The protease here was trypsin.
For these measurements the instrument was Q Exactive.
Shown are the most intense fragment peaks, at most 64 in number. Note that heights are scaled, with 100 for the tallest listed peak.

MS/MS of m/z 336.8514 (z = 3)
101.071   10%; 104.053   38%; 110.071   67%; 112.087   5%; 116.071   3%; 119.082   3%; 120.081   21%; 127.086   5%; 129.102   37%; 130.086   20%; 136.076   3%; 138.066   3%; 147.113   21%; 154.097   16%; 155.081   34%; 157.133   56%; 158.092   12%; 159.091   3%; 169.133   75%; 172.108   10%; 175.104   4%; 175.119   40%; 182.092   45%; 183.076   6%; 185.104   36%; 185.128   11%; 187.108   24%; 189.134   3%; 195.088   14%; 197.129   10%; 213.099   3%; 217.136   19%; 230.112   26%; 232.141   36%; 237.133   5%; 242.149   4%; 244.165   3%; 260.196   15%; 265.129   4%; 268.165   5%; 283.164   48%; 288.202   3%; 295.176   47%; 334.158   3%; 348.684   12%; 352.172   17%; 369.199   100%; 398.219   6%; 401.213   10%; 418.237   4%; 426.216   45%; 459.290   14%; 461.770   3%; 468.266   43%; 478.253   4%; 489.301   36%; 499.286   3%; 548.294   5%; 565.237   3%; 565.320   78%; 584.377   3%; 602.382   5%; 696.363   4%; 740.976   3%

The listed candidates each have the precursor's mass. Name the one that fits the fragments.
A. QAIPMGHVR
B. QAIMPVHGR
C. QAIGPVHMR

Choice B (QAIMPVHGR). Series b and y, matched ions: 4 for A, 9 for B and 3 for C.

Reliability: 99%
Assignments:
a1+	101.071
immonium M	104.053
immonium H	110.071
immonium R-NH3	112.087
internal-AI-CO	157.133
y1-NH3+	158.092
internal-PV-CO	169.133
a2+	172.108
y1+	175.119
b2-H2O+	182.092
b2-NH3+	183.076
y3++	185.104
internal-AI	185.128
internal-HG	195.088
internal-PV	197.129
y2+	232.141
internal-VH	237.133
y5++	283.164
b3-H2O+	295.176
y6++	348.684
y3-NH3+	352.172
y3+	369.199
b4-H2O+	426.216
y4+	468.266
y5-NH3+	548.294
y5+	565.320
y6+	696.363